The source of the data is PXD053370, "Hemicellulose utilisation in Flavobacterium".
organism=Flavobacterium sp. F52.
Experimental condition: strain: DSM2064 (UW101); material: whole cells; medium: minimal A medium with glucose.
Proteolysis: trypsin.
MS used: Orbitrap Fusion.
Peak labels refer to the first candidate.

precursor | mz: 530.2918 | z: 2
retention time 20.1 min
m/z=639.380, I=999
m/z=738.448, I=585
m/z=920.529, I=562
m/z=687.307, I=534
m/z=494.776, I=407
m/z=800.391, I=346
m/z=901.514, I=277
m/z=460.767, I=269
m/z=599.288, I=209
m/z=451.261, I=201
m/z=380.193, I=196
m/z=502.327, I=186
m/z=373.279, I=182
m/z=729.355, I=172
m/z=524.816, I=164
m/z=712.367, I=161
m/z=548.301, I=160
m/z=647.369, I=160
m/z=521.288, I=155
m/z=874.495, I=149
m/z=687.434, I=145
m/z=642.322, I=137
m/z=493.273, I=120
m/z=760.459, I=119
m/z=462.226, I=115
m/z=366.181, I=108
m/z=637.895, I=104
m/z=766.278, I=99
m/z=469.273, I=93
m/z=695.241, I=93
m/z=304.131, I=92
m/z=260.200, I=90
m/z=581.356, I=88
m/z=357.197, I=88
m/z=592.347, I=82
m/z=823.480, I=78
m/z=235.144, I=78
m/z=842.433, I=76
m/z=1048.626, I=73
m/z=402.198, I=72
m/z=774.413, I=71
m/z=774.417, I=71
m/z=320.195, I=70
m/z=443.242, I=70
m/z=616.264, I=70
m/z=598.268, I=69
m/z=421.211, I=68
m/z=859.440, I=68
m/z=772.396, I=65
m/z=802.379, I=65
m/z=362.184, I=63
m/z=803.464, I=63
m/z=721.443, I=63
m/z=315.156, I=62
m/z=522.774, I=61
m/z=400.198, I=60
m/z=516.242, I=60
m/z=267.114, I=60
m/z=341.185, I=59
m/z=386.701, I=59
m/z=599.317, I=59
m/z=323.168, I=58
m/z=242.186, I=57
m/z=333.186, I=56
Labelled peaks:
  260.200 y2
  373.279 y3
  502.327 y4
  639.380 y5
  320.195 y5^2
  738.448 y6
  901.514 y7
  451.261 y7^2
  494.776 y8^2
  421.211 b4
  687.307 b6
  800.391 b7
  242.186 y2-18
  304.131 b3-18
  772.396 a7
  521.288 precursor-18^2
  362.184 HEL-18 internal
  380.193 HEL internal
  400.198 YVH internal
  493.273 HELI internal
Proposed peptide: ASYVHELIK
Confidence: 0.99
PTMs: none; Elemental formula: C49H78N12O14; Calculated mass: 1058.5760 Da; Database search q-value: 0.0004; Neutral mass: 1058.569 Da; Order not shown by the fragments: I8-K9